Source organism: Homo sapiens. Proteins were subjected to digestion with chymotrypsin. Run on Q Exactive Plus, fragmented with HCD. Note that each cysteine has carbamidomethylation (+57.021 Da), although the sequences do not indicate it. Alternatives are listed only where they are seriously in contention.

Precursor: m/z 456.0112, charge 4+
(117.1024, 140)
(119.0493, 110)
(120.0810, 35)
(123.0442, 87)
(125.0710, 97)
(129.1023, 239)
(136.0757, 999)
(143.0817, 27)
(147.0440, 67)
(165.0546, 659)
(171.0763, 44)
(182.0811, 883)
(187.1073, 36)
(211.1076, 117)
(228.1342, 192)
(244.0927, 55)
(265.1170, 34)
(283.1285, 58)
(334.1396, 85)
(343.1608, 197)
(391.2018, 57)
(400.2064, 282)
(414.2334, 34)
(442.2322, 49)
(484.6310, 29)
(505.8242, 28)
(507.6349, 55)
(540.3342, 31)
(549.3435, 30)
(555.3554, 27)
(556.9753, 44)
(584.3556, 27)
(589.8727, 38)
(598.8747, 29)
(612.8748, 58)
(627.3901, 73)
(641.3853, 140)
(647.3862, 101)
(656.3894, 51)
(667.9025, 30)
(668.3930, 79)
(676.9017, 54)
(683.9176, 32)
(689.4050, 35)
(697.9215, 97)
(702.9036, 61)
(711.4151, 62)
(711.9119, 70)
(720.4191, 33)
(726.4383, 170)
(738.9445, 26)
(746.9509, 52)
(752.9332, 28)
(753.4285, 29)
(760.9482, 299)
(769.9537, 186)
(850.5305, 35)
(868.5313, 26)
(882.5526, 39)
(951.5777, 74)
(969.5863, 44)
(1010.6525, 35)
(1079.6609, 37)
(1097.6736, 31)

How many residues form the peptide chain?
The peptide is 17 residues long.

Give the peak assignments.
136.08 is imm. Y; 182.08 is y1; 211.11 is b2-17; 228.13 is b2; 244.09 is QD internal; 265.12 is y2-18; 283.13 is y2; 343.16 is b3; 414.23 is a4; 442.23 is b4; 484.63 is b14^3; 641.39 is b12^2; 697.92 is b13^2; 726.44 is b14^2; 760.95 is b15-18^2; 769.95 is b15^2

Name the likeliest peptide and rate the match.
VQDVKTGKVRAVIGSTY (99%)

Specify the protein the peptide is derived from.
Major vault protein (MVP, Q14764), residues 390 to 406.

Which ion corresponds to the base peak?
The ion observed at m/z 136.0757 is imm. Y. It represents the immonium ion of tyrosine.

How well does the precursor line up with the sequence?
The expected m/z is 456.0112, making the error +0.1 ppm.

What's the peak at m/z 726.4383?
The annotation at m/z 726.4383 is b14^2, which stands for the first 14 residues (VQDVKTGKVRAVIG), charge 2+.